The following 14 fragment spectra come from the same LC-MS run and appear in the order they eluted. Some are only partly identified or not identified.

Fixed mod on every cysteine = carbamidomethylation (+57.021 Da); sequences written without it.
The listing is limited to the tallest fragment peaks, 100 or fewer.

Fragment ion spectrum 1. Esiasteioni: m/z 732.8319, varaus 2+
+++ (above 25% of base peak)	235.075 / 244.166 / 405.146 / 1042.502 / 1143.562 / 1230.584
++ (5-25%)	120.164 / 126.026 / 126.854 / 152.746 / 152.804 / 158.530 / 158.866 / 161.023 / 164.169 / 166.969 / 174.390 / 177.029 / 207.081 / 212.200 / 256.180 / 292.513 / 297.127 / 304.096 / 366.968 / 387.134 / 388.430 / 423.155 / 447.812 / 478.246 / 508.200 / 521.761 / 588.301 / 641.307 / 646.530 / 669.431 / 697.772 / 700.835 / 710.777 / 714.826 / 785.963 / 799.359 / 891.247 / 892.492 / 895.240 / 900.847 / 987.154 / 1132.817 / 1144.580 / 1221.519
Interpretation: M(ox)SSTPEK(succ)QTDPK, probability 40%; else anything else, probability 60%
Fragment annotation: a2 (207.081) | b2 (235.075) | y2 (244.166) | b3-H2O (304.096) | b4-H2O (405.146) | b4 (423.155) | y8²⁺ (521.761) | y5 (588.301) | precursor-CH4SO²⁺ (700.835) | y8 (1042.502) | y9 (1143.562) | y10 (1230.584)

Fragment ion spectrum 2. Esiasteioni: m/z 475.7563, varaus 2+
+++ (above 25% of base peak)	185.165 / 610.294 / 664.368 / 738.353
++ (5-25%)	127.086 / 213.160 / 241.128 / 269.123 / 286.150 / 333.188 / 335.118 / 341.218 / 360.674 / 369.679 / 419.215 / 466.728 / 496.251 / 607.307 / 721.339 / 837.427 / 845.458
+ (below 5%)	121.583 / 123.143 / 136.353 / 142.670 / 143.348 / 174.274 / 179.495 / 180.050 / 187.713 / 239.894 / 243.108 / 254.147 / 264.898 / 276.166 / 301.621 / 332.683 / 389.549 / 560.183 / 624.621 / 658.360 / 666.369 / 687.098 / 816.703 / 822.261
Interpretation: LVQNYGTR, probability 99%
Elemental formula: C41H67N13O13
Theoretical neutral mass: 949.4981 Da
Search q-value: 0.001
Fragment annotation: a2 (185.165) | b2 (213.160) | int. QN (243.108) | y2 (276.166) | y3 (333.188) | b3 (341.218) | y6-H2O²⁺ (360.674) | y6²⁺ (369.679) | y7²⁺ (419.215) | y4 (496.251) | y5 (610.294) | y6 (738.353) | y7 (837.427)

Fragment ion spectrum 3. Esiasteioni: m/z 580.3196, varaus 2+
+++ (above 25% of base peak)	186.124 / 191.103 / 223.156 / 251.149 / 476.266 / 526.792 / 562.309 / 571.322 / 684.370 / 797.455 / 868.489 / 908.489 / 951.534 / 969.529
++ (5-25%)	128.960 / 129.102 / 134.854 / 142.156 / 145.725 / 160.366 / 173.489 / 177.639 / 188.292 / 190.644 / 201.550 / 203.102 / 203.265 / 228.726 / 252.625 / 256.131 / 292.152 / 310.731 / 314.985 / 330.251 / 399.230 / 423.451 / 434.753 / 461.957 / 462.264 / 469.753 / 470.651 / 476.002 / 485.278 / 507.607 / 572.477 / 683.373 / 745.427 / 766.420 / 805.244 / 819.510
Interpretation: GKPNSTVLATTA, probability 65%; else anything else, probability 35%
Fragment annotation: b2 (186.124) | y2 (191.103) | int. TT (203.102) | y3 (292.152) | b8²⁺ (399.230) | b9²⁺ (434.753) | y5 (476.266) | b10²⁺ (485.278) | b11-H2O²⁺ (526.792) | precursor-H2O²⁺ (571.322) | b7 (684.370) | b8 (797.455) | b9 (868.489) | b10-H2O (951.534) | b10 (969.529)

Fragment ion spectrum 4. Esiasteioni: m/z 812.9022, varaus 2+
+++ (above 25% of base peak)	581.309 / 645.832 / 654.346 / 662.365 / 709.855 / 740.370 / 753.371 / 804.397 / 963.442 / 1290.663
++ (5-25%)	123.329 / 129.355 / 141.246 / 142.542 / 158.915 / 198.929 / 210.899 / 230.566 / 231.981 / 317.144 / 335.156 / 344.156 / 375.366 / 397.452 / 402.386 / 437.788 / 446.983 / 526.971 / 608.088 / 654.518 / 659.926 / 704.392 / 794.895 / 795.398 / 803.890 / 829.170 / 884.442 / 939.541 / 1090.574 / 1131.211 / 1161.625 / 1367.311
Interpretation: KPIHADPPSFAEQST, probability 90%
Elemental formula: C72H109N19O24
Theoretical neutral mass: 1623.7893 Da
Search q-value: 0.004
Fragment annotation: y3-H2O (317.144) | y3 (335.156) | b11²⁺ (581.309) | b12²⁺ (645.832) | b6 (662.365) | b13²⁺ (709.855) | b14²⁺ (753.371) | precursor-H2O²⁺ (803.890) | precursor-NH3²⁺ (804.397) | y9 (963.442) | b10 (1090.574) | b11 (1161.625) | b12 (1290.663)

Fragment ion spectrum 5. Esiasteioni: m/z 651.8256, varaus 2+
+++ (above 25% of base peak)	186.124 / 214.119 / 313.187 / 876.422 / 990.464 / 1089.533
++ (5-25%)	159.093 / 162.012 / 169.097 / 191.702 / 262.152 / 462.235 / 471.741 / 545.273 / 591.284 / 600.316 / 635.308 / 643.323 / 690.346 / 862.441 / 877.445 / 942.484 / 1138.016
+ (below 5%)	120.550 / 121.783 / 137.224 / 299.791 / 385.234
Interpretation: NVVNWK(succ)EASR, probability 90%
Elemental formula: C56H87N17O19
Theoretical neutral mass: 1301.6364 Da
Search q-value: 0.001
Fragment annotation: Imm-W (159.093) | a2 (186.124) | b2 (214.119) | y2 (262.152) | b3 (313.187) | y4 (462.235) | y8²⁺ (545.273) | y5 (690.346) | y6 (876.422) | y7 (990.464) | y8 (1089.533)

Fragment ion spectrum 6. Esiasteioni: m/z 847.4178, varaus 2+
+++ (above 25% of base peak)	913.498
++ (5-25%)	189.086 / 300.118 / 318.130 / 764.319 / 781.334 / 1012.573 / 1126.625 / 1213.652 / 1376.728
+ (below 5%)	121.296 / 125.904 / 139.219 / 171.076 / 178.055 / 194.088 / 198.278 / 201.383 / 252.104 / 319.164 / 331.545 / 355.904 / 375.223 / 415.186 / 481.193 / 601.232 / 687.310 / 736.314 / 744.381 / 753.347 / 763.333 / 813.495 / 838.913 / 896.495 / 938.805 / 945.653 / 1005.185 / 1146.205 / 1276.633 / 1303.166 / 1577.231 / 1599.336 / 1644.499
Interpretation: TSEYSNVPVNDIK(succ)K, probability 85%; else anything else, probability 15%
Elemental formula: C73H116N18O28
Theoretical neutral mass: 1692.8206 Da
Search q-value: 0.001
Fragment annotation: b2-H2O (171.076) | b2 (189.086) | b3-H2O (300.118) | b3 (318.130) | y2 (375.223) | b4 (481.193) | y12-H2O²⁺ (744.381) | a7 (753.347) | b7-H2O (763.333) | b7-NH3 (764.319) | b7 (781.334) | precursor-NH3²⁺ (838.913) | y7 (913.498) | y8 (1012.573) | y9 (1126.625) | y10 (1213.652) | y11 (1376.728)

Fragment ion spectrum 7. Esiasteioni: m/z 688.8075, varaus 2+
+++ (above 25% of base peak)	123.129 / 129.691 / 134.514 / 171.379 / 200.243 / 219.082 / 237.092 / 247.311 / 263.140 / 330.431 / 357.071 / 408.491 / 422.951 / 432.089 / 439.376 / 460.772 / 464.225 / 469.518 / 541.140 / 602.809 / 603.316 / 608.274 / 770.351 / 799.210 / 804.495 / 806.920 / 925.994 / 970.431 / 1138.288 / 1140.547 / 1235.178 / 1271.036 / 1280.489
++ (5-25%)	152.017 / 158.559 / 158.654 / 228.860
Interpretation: VYDYK(succ)GSGVAM(ox)A, probability 40%; else anything else, probability 60%
Fragment annotation: y2-H2O (219.082) | y2 (237.092) | b2 (263.140) | y5 (464.225) | y7 (608.274) | b8 (970.431) | b10 (1140.547)

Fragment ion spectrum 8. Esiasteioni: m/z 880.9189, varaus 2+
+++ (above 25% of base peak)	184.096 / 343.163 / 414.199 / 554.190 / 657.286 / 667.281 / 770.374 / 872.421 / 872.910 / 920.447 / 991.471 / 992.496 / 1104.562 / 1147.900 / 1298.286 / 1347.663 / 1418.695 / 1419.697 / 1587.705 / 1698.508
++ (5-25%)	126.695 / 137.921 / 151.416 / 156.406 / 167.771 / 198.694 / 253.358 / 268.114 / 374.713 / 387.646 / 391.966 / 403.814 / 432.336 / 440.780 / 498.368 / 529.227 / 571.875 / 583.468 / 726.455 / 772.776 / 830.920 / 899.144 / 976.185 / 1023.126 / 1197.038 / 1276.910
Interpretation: NK(succ)ADQLANDTENSIK, probability 20%; else NK(succ)ADQLANDTENSLK, probability 20%; else anything else, probability 60%
Fragment annotation (best match): b2 (343.163) | b3 (414.199) | b4 (529.227) | b5 (657.286) | b6 (770.374) | precursor-NH3²⁺ (872.421) | y8 (920.447) | y9 (991.471) | y10 (1104.562) | y12 (1347.663) | y13 (1418.695) | y13 M+1 (1419.697)

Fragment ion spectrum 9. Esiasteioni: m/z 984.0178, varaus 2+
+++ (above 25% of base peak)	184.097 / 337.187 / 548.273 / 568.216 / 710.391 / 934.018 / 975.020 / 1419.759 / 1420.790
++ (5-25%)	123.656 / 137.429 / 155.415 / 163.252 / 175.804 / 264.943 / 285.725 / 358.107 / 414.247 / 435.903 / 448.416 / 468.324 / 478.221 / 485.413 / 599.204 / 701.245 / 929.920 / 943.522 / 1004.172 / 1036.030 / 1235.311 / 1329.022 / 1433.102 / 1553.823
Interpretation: TAFK(succ)PHELTESVLPAAR, probability 40%; else anything else, probability 60%
Fragment annotation: y4 (414.247) | b4 (548.273) | y13²⁺ (710.391) | y9 (943.522) | precursor-H2O²⁺ (975.020) | y13 (1419.759)

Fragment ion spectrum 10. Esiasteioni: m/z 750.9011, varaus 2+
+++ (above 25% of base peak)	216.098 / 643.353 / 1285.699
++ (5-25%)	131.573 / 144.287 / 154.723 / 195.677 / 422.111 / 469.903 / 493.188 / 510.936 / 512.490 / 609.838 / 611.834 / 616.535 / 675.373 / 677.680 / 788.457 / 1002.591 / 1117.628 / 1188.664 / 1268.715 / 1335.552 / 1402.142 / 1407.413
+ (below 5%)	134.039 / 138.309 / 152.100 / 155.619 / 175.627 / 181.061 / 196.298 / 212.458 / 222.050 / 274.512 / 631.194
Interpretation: SQPADTLLSK(succ)VNK, probability 70%; else SQPADTLLSKVNK(succ), probability 15%
Fragment annotation (best match): b2 (216.098) | b11-H2O²⁺ (611.834) | y11²⁺ (643.353) | y5 (675.373) | y6 (788.457) | y8 (1002.591) | y9 (1117.628) | y10 (1188.664) | y11 (1285.699)

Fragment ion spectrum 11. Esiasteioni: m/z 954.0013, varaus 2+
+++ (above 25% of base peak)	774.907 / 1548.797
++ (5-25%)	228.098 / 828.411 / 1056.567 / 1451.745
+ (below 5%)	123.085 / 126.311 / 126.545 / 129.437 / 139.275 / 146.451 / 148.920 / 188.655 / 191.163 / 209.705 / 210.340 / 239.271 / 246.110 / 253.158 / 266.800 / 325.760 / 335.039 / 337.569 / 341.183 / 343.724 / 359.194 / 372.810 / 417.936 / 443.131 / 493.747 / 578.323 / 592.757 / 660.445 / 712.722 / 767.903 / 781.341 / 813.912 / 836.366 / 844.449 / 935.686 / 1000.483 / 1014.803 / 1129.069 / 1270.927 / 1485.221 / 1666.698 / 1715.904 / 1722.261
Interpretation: ASSLPPNALKPAFGPPDK(succ), probability 40%; else anything else, probability 60%
Fragment annotation: b3-H2O (228.098) | b3 (246.110) | b4-H2O (341.183) | b4 (359.194) | y14²⁺ (774.907) | y13 (1451.745) | y14 (1548.797)

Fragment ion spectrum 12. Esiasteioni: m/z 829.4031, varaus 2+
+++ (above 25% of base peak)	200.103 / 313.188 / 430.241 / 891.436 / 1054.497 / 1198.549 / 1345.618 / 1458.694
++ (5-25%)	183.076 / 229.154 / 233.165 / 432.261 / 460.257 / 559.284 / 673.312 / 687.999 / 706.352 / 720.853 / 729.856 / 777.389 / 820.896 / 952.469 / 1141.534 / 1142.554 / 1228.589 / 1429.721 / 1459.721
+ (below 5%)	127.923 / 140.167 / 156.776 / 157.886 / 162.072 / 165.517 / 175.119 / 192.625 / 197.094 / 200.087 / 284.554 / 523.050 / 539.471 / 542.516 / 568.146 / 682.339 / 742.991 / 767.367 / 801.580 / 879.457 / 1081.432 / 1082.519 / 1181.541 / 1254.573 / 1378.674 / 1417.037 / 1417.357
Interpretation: AQIFGSYNAFEPASR, probability 99%
Elemental formula: C75H108N20O23
Theoretical neutral mass: 1656.7896 Da
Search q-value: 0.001
Fragment annotation: y1 (175.119) | b2-NH3 (183.076) | b2 (200.103) | b3 (313.188) | y4 (430.241) | a4 (432.261) | b4 (460.257) | y5 (559.284) | y12²⁺ (673.312) | y6 (706.352) | y13-H2O²⁺ (720.853) | y13²⁺ (729.856) | b7 (767.367) | y7 (777.389) | precursor-NH3²⁺ (820.896) | y8 (891.436) | y9 (1054.497) | y10 (1141.534) | y11 (1198.549) | y12 (1345.618) | y13 (1458.694)

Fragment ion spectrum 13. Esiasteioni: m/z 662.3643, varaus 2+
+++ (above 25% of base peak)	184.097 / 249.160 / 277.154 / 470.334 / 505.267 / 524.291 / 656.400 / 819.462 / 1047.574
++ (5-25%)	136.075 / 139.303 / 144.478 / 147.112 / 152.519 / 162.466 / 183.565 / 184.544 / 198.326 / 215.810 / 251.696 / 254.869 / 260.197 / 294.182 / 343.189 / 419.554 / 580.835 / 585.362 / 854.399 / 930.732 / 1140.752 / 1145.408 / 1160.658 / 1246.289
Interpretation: YLK(succ)YADPLLK, probability 90%
Elemental formula: C64H98N12O18
Theoretical neutral mass: 1322.7122 Da
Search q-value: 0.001
Fragment annotation: Imm-Y (136.075) | y1 (147.112) | a2 (249.160) | y2 (260.197) | b2 (277.154) | y4 (470.334) | b3 (505.267) | y8²⁺ (524.291) | y9²⁺ (580.835) | y5 (585.362) | y6 (656.400) | y7 (819.462) | b6 (854.399) | y8 (1047.574) | y9 (1160.658)

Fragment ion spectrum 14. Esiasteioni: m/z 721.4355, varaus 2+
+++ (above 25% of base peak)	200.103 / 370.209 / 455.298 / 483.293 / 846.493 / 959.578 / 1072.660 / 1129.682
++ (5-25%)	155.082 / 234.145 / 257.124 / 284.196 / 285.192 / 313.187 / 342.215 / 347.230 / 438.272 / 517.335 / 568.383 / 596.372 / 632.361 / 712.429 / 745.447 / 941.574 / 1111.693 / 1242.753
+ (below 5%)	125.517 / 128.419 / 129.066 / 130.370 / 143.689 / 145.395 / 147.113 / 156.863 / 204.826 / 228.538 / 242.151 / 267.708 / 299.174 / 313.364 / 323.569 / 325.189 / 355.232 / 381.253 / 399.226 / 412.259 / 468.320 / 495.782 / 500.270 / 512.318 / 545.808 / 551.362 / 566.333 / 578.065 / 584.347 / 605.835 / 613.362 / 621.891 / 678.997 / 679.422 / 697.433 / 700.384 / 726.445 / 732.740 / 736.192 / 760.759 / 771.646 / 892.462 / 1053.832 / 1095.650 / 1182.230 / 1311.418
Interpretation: AGALGLLTLDGIISK, probability 99%
Elemental formula: C65H116N16O20
Theoretical neutral mass: 1440.8552 Da
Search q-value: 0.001
Fragment annotation: b2 (129.066) | y1 (147.113) | b3 (200.103) | y2 (234.145) | int. GAL (242.151) | int. LGL (284.196) | a4 (285.192) | int. GALG (299.174) | b4 (313.187) | a5 (342.215) | y3 (347.230) | int. ALGL (355.232) | b5 (370.209) | int. LDGI (399.226) | a6 (455.298) | b6 (483.293) | y5 (517.335) | a7 (568.383) | b7 (596.372) | y12²⁺ (621.891) | y6 (632.361) | precursor-H2O²⁺ (712.429) | y7 (745.447) | y8 (846.493) | y9-H2O (941.574) | y9 (959.578) | y10 (1072.660) | b12 (1095.650) | y11 (1129.682)

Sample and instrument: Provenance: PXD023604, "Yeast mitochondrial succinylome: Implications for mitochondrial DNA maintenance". The material is from Saccharomyces cerevisiae. The study maps lysine succinylation of proteins in purified mitochondria of Saccharomyces cerevisiae. Mitoplasts from wild type and an LSC1 deletion strain (succinyl-CoA ligase subunit) were analysed in biological triplicates, with anti-succinyllysine enrichment and a protein background aliquot. The protease here was trypsin. The measurements used LTQ Orbitrap Elite as the mass spectrometer and HCD for fragmentation.